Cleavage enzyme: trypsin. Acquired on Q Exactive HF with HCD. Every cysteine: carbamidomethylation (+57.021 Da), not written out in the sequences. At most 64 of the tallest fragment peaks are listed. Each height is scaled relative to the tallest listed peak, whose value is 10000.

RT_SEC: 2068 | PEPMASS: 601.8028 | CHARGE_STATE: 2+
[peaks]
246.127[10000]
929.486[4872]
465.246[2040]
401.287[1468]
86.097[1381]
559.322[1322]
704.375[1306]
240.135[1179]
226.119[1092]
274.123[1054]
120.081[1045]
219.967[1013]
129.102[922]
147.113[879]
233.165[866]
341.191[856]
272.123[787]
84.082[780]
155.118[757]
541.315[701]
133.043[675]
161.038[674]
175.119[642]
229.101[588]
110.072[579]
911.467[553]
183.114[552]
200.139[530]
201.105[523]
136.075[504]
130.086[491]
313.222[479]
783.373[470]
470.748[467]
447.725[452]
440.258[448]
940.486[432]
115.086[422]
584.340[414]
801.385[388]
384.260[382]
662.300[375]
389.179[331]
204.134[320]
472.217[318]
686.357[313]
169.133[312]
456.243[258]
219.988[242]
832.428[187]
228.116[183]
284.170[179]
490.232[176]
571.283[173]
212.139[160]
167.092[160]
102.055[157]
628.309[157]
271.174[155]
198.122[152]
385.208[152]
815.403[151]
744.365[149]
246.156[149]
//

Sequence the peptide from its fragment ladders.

For the precursor at m/z 601.8028 in charge state 2+, the neutral mass is 1201.591 Da.

The y series goes from the C-terminus, and its starting value is water plus a proton (19.018):
y1 147.113: +128.095 = K
y2 284.170: +137.057 = H
y3 341.191: +57.021 = G
y4 440.258: +99.067 = V
y5 541.315: +101.057 = T
y6 704.375: +163.060 = Y
y7 832.428: +128.053 = Q
y8 929.486: +97.058 = P
Beyond the last y ion, up to the whole peptide (MH+): 273.11 = a gap (could be C(+57.02) + L/I, or S + W, in either order)

b-ion series, N-terminus onward, starting at 1.007 (a proton):
b2 274.123: +273.116 = a gap (could be C(+57.02) + L/I, or S + W, in either order)
b 662.300: +388.177 = residues not identified by this step

Combined: {273.116}PQYTVGHK. These steps give only the mass of each gap.

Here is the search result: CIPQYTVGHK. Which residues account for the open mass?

273.116: C[Carbamidomethyl]I, 273.115 by calculation
Its calculated mass is 1201.591 Da, and the precursor gives 1201.591.

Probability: 0.99
Peak labels: 246.127 is a2, 929.486 is y8, 465.246 is y8++, 86.097 is L/I immonium, 704.375 is y6, 226.119 is PQ internal, 274.123 is b2, 129.102 is y1-H2O, 147.113 is y1, 341.191 is y3, 84.082 is K-NH3 immonium, 541.315 is y5, 133.043 is a1, 110.072 is H immonium, 911.467 is y8-H2O, 136.075 is Y immonium, 130.086 is y1-NH3, 440.258 is y4, 662.300 is b5, 686.357 is y6-H2O, 456.243 is y8-H2O++, 832.428 is y7, 284.170 is y2, 490.232 is PQYT internal, 198.122 is PQ-CO internal, 815.403 is y7-NH3